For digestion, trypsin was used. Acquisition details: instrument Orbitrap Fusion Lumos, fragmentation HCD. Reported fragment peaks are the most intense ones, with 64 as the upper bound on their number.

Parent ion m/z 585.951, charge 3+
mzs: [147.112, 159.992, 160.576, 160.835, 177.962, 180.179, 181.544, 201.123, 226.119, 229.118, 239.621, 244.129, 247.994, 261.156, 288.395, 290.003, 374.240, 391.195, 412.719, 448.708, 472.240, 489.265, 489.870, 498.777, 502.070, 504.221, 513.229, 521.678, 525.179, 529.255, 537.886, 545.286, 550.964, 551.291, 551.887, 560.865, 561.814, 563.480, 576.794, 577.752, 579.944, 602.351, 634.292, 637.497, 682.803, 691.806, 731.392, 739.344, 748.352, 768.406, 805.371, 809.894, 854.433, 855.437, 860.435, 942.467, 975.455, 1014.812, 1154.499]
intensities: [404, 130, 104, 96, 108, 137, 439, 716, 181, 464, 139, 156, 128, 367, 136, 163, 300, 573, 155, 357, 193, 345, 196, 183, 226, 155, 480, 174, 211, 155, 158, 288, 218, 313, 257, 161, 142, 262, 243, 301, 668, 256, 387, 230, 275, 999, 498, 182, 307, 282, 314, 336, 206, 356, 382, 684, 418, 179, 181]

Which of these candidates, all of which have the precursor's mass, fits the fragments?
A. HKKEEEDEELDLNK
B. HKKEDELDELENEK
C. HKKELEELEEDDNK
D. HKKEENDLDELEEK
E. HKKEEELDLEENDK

Answer A: HKKEEEDEELDLNK.

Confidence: confident
Labelled peaks: 147.11: y1, 261.16: y2, 374.24: y3, 489.27: y4, 602.35: y5, 731.39: y6, 860.44: y7, 975.46: y8, 809.89: y13^2, 391.20: b6^2, 448.71: b7^2, 513.23: b8^2, 1154.50: b9, 577.75: b9^2, 634.29: b10^2, 691.81: b11^2, 748.35: b12^2, 805.37: b13^2, 244.13: y2-NH3, 472.24: y4-NH3, 504.22: b8-H2O^2, 682.80: b11-H2O^2, 739.34: b12-H2O^2, 579.94: parent-H2O^3, 201.12: internal-LD-CO, 229.12: internal-LD